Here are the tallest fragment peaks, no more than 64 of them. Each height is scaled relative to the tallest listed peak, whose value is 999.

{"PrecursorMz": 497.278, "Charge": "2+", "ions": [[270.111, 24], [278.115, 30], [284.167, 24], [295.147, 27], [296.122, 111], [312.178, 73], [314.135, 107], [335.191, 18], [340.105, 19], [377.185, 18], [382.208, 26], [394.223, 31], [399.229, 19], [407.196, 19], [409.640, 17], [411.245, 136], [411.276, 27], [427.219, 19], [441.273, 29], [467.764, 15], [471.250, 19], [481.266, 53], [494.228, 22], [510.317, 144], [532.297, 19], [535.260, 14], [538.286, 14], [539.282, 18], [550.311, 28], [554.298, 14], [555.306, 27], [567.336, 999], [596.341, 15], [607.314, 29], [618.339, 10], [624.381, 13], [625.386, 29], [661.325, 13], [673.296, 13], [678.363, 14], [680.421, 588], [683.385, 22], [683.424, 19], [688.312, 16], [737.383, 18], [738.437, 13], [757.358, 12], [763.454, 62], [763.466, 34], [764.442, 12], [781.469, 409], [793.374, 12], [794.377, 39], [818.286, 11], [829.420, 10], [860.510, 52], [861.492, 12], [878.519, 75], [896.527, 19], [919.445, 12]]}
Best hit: DPTLGVVHR, 99%
Modifications: none | Bond coverage: 7 of 8 | Organism: Homo sapiens
Peak annotations:
y(2)	312.178
y(3)	411.245
y(4)	510.317
y(5)	567.336
y(6)	680.421
y(7)	781.469
y(8)	878.519
b(3)	314.135
b(4)	427.219
y(3)-NH3	394.223
y(5)-NH3	550.311
y(7)-H2O	763.454
y(7)-NH3	764.442
y(8)-H2O	860.510
y(8)-NH3	861.492
b(3)-H2O	296.122

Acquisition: Species of origin: Homo sapiens. Protease: trypsin. Acquired on timsTOF Pro. Multiply charged fragments may be listed at their singly charged m/z, since the data were charge-deconvoluted.